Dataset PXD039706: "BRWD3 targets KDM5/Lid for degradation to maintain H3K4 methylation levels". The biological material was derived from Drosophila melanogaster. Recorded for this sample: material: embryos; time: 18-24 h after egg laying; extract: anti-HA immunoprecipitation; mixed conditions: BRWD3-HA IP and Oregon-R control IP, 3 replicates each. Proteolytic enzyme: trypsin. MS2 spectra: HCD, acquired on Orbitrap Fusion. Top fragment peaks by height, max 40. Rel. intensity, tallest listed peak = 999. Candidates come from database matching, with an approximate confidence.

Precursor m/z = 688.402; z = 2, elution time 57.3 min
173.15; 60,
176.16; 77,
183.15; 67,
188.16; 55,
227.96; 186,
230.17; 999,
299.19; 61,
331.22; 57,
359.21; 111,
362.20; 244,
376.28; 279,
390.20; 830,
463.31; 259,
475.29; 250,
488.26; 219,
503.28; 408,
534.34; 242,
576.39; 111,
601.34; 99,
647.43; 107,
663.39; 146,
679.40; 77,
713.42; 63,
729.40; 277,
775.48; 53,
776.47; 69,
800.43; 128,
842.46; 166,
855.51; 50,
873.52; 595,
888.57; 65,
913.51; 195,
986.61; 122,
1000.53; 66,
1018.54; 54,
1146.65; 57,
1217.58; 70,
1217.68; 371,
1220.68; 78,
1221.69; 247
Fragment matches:
376.28	y1
463.31	y2
534.34	y3
663.39	y4
776.47	y5
873.52	y6
986.61	y7
390.20	b1
503.28	b2
713.42	b4
842.46	b5
1000.53	b7
855.51	y6-H2O
362.20	a1
475.29	a2
679.40	precursor-H2O++
230.17	tag ion
Rank 1: [TMT6plex]-C[Carbamidomethyl]LPLEASK[TMT6plex] (99%)
Modified residues: a TMT 6/10/11-plex tag on the N-terminus, carbamidomethylation on C1 and a TMT 6/10/11-plex tag on K8; Elemental formula: C55[13C]8H108N12[15N]2O17S; Theoretical neutral mass: 1374.7947 Da; Explained intensity: 63%; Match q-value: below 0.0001; Precursor neutral mass: 1374.789 Da; Stretches of unproven order: none